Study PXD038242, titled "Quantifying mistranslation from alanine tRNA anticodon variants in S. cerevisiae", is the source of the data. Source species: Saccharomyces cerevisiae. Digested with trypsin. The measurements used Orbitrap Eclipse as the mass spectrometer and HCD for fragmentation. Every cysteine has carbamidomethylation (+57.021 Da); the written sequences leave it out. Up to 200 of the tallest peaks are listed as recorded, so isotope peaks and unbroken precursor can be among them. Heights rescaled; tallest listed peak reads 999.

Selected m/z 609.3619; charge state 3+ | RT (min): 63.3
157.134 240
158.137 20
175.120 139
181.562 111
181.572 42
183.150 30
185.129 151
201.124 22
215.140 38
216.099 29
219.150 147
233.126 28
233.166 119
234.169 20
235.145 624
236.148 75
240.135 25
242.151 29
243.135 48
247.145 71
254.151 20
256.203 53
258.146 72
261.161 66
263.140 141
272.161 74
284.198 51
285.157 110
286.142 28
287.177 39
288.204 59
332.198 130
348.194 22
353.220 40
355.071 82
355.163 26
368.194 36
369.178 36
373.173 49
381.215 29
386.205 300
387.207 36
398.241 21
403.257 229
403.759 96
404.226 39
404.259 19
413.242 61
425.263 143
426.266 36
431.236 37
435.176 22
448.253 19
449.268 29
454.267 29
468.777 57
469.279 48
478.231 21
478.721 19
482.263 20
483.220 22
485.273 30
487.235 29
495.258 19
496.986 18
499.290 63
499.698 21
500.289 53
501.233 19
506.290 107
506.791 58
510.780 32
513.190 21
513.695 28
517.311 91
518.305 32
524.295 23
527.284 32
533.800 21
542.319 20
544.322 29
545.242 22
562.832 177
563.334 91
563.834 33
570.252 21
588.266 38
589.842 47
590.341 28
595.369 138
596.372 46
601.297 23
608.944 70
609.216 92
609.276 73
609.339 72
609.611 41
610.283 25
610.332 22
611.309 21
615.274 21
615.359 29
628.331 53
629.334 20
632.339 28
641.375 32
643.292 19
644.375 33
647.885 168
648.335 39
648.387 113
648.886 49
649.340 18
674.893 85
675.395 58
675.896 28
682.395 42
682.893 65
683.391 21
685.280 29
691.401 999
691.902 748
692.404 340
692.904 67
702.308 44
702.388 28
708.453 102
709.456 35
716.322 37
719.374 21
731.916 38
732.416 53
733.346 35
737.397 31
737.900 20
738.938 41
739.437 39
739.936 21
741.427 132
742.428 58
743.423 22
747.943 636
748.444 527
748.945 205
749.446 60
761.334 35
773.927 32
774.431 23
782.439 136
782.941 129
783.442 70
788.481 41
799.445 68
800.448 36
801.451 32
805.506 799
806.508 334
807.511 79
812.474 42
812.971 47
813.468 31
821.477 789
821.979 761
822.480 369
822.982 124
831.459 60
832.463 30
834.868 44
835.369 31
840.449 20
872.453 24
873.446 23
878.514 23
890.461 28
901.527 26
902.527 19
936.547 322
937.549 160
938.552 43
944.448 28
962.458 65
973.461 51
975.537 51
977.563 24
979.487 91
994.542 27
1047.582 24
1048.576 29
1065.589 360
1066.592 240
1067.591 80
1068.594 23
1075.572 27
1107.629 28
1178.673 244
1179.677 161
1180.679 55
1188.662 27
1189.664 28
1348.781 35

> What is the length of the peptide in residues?
16 residues in total.

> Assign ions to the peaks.
175.120 [y1] | 448.253 [y4] | 644.375 [y6] | 741.427 [y7] | 449.268 [y8++] | 506.290 [y9++] | 562.832 [y10++] | 647.885 [y11++] | 691.401 [y12++] | 747.943 [y13++] | 821.477 [y14++] | 185.129 [b2] | 332.198 [b3] | 994.542 [y9-NH3] | 1107.629 [y10-NH3] | 682.395 [y12-H2O++] | 682.893 [y12-NH3++] | 738.938 [y13-H2O++] | 812.474 [y14-H2O++] | 812.971 [y14-NH3++] | 157.134 [a2] | 348.194 [int(FLS)] | 381.215 [int(PPVS)] | 398.241 [int(K(ac)IN)] | 485.273 [int(SK(ac)IN)] | 158.137 [a2 isotope] | 506.791 [y9++ isotope] | 563.334 [y10++ isotope] | 563.834 [y10++ 2nd isotope] | 648.387 [y11++ isotope] | 648.886 [y11++ 2nd isotope] | 683.391 [y12-NH3++ isotope] | 691.902 [y12++ isotope] | 692.404 [y12++ 2nd isotope] | 692.904 [y12++ 3rd isotope] | 739.437 [y13-H2O++ isotope] | 739.936 [y13-H2O++ 2nd isotope] | 742.428 [y7 isotope] | 748.444 [y13++ isotope] | 748.945 [y13++ 2nd isotope] | 749.446 [y13++ 3rd isotope] | 813.468 [y14-NH3++ isotope] | 821.979 [y14++ isotope] | 822.480 [y14++ 2nd isotope] | 822.982 [y14++ 3rd isotope]

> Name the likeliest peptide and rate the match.
ALFLSK(ac)INRPPVSVSR [99%]